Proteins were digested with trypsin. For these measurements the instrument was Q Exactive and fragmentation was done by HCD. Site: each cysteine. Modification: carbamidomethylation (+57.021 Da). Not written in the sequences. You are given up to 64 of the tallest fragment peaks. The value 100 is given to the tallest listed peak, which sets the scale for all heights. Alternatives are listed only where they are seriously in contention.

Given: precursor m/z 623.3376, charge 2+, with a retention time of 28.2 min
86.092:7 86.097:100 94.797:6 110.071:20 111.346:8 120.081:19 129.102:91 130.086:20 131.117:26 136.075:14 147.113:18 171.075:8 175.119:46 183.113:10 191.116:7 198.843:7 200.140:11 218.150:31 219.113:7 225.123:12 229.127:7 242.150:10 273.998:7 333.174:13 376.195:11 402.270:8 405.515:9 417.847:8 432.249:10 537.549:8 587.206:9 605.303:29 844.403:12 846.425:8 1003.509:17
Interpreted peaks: [(147.113, "y1 +K"), (218.150, "y2 +A"), (402.270, "y4 +LA"), (846.425, "y8"), (200.140, "b2 +KA"), (844.403, "b8"), (129.102, "y1-18"), (130.086, "y1-17"), (183.113, "b2-17"), (86.097, "imm(L/I)")]
Putative peptide: KASLEEADLAAK (90%)
Molecular formula: C53H92N14O20
Calculated monoisotopic mass: 1244.6612 Da
Error: -0.5 ppm
Observed mass: 1244.661 Da
Order taken from the database: K1-A2, S3-L4, E5-D8, L9-A10